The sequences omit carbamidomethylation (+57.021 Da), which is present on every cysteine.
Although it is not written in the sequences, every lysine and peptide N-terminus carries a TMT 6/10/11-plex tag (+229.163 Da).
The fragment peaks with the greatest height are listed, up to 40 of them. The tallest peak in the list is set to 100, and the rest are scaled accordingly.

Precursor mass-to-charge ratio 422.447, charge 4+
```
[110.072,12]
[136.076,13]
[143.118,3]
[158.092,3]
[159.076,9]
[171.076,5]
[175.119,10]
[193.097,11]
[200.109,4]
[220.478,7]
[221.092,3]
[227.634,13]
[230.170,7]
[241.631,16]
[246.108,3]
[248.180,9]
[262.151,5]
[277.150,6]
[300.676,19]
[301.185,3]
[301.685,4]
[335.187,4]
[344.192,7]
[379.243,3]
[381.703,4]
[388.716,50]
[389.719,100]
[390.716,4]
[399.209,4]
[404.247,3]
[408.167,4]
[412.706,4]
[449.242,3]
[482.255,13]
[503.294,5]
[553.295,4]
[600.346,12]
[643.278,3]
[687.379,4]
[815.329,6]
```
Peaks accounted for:
241.631 → b2++
482.255 → b2
136.076 → imm. Y
110.072 → imm. H
175.119 → y1
230.170 → intact tag
277.150 → b3++
815.329 → y7
262.151 → y2
200.109 → y3++
553.295 → b3
408.167 → y7++
399.209 → y3
158.092 → y1-NH3
643.278 → y5
Peptide matches:
1) DHAVGYGDDEHSR (very high, 99%)
Modified residues: only the fixed ones
Formula: C67[13C]4H104N21[15N]O26
Backbone bonds with an ion: 7 of 12
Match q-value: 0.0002
From protein: Threonine aldolase (DQK91_20705, A0A6P1ZE43)
Protein's organism: Oceanidesulfovibrio marinus

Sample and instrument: The sample was taken from Oceanidesulfovibrio marinus. Experimental condition: run type: fraction series; strain: CS1; material: cells. Protease for the digest: trypsin. Instrument: Q Exactive Plus; fragmentation: HCD.